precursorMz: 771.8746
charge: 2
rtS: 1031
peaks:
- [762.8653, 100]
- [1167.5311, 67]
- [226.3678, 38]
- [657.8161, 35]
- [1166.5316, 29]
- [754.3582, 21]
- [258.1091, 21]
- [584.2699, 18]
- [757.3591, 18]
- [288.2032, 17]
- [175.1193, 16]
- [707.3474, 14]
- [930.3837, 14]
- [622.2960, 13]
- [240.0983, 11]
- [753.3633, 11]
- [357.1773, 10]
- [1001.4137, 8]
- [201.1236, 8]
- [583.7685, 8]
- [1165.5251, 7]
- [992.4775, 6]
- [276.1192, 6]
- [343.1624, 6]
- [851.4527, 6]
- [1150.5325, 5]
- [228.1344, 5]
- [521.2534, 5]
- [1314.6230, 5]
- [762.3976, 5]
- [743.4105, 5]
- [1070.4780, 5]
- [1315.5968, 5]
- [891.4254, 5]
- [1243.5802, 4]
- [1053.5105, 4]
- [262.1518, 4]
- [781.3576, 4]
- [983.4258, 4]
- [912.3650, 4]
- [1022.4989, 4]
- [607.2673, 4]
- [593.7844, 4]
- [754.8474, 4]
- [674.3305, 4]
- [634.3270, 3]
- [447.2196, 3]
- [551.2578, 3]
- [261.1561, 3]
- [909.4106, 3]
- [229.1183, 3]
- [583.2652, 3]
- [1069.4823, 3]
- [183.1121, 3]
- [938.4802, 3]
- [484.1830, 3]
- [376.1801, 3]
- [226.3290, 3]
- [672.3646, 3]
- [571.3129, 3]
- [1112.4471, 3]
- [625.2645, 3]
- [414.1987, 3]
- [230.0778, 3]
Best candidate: EVAGH(+57.02)TEQLQMSR
Reliability: good
Chemical formula: C62H103N21O23S
Calculated mass: 1541.7256 Da
Mass error: +5.8 ppm
Bond coverage: 12 of 12
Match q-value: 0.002
Source protein: Keratin, type I cytoskeletal 19 (KRT19, P08727)
Residues: 281-293
Observed mass: 1541.735 Da
Assignments: {"y(1)": 175.1193, "a(2)": 201.1236, "VAG internal": 228.1344, "b(2)": 229.1183, "y(2)": 262.1518, "b(4)": 357.1773, "y(4)": 521.2534, "b(5)": 551.2578, "y(9)++": 593.7844, "y(10)++": 622.2960, "y(5)": 634.3270, "y(11)++": 657.8161, "y(12)++": 707.3474, "y(6)": 762.3976, "p-H2O++": 762.8653, "b(7)": 781.3576, "y(7)": 891.4254, "b(8)": 909.4106, "y(8)": 992.4775, "b(9)": 1022.4989, "b(10)": 1150.5325, "y(10)": 1243.5802, "y(11)": 1314.6230}

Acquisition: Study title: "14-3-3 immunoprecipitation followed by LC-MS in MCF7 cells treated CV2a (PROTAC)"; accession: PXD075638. Species: Homo sapiens. Sample details: strain: MCF7; material: cells; extract: pan-14-3-3 immunoprecipitation. Digestion of the proteins employed trypsin. The instrument was Orbitrap Exploris 480, and the fragmentation method was HCD.